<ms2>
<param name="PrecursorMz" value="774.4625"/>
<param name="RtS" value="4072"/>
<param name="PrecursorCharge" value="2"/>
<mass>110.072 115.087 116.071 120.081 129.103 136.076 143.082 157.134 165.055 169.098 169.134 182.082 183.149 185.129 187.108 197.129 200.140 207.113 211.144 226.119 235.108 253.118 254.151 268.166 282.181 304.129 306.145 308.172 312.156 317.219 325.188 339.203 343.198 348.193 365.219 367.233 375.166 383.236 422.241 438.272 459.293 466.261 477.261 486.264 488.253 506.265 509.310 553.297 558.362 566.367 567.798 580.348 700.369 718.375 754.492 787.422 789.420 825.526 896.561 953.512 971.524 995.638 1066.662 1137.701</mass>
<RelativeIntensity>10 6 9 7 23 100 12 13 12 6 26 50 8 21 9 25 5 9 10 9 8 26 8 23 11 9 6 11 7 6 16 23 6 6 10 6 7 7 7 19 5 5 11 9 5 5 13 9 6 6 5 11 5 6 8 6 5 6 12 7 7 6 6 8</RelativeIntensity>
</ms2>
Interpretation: DVPVAAVAAPVVAAKAV
Reliability: strong, 90%
Also possible: none in contention
Elemental formula: C71H122N18O20
Monoisotopic mass: 1546.9083 Da
Explained intensity: 11%
Backbone bonds with an ion: 10 of 16
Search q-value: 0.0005
Source protein: Larval cuticle protein A2B (HERILL_LOCUS6310, A0A7R8YT67)
Protein positions: 197-213
Species: Hermetia illucens
Stretches of unproven order: D1-P3, P10-V11, K15-V17
Ion assignments: 187.108 (a2), 312.156 (b3), 317.219 (y3), 459.293 (y5), 553.297 (b6), 558.362 (y6), 754.492 (y8), 825.526 (y9), 896.561 (y10), 995.638 (y11), 1066.662 (y12), 1137.701 (y13)

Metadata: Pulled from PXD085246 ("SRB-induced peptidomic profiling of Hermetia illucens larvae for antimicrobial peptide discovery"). Sample species: Hermetia illucens. Whole larvae collected 24 h after injection were ground in liquid nitrogen and lysed in 8 M urea with protease inhibitor, sonicated and centrifuged; peptides were collected by ultrafiltration and analysed by EASY-nLC 1200 nanoLC-MS/MS on a Q Exactive HF-X. The peptides were analyzed without enzymatic digestion. Spectra were acquired by HCD fragmentation; the instrument was Q Exactive HF-X.